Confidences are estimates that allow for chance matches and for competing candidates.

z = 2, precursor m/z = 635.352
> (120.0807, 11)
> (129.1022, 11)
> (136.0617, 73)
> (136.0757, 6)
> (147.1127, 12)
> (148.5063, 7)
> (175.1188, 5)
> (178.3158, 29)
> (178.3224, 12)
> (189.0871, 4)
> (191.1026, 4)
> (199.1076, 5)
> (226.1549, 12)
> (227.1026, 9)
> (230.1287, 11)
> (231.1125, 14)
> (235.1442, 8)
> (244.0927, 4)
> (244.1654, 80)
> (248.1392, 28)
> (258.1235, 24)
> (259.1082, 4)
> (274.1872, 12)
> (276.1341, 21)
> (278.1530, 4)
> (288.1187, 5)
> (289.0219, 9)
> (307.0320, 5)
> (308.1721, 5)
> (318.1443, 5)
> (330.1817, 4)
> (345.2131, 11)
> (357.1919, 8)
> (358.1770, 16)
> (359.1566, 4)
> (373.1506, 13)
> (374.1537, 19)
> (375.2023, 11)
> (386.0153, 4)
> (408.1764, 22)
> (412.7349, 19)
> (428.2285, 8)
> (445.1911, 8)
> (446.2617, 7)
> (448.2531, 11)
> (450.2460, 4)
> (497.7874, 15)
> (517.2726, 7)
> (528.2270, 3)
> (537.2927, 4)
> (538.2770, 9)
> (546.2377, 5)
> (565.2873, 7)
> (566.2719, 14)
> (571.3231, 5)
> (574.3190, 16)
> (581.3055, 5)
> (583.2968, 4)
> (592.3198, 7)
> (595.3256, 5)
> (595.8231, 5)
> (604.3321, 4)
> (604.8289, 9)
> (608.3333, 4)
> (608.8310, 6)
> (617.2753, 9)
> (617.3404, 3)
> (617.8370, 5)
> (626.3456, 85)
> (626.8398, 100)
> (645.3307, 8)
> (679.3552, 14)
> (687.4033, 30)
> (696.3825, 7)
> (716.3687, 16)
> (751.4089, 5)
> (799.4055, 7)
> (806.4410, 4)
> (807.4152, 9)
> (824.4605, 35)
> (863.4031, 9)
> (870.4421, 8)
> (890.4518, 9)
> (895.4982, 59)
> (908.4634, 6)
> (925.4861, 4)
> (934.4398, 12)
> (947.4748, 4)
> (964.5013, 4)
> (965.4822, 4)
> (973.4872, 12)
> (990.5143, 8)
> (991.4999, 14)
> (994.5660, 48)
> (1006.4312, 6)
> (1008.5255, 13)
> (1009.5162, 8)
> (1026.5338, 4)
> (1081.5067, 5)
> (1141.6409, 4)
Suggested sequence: QFVAHLQTTPK [0.99]
Modified residues: none; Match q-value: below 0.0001; Order not shown by the fragments: none
Assigned peaks: 147.1127 is y1, 244.1654 is y2, 345.2131 is y3, 446.2617 is y4, 574.3190 is y5, 687.4033 is y6, 824.4605 is y7, 412.7349 is y7^2, 895.4982 is y8, 448.2531 is y8^2, 994.5660 is y9, 497.7874 is y9^2, 1141.6409 is y10, 571.3231 is y10^2, 276.1341 is b2, 375.2023 is b3, 583.2968 is b5, 696.3825 is b6, 925.4861 is b8, 1026.5338 is b9, 129.1022 is y1-18, 226.1549 is y2-18, 258.1235 is b2-18, 259.1082 is b2-17, 357.1919 is b3-18, 358.1770 is b3-17, 428.2285 is b4-18, 565.2873 is b5-18, 566.2719 is b5-17, 679.3552 is b6-17, 807.4152 is b7-17, 908.4634 is b8-17, 1008.5255 is b9-18, 1009.5162 is b9-17, 248.1392 is a2, 626.3456 is parent-18^2, 626.8398 is parent-17^2, 199.1076 is internal TP, 308.1721 is internal VAH, 450.2460 is internal AHLQ, 120.0807 is imm(F)

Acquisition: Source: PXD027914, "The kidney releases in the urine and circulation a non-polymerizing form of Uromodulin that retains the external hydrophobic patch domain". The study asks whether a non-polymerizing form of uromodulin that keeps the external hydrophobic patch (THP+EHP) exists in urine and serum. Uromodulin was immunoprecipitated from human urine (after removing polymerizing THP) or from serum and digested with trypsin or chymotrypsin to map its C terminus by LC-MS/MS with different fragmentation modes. Conditions of this sample: organism: Homo sapiens; method: Orbitrap Fusion Lumos, trypsin digest, EThcD. Digestion was done with trypsin. Precursor fragmentation: HCD.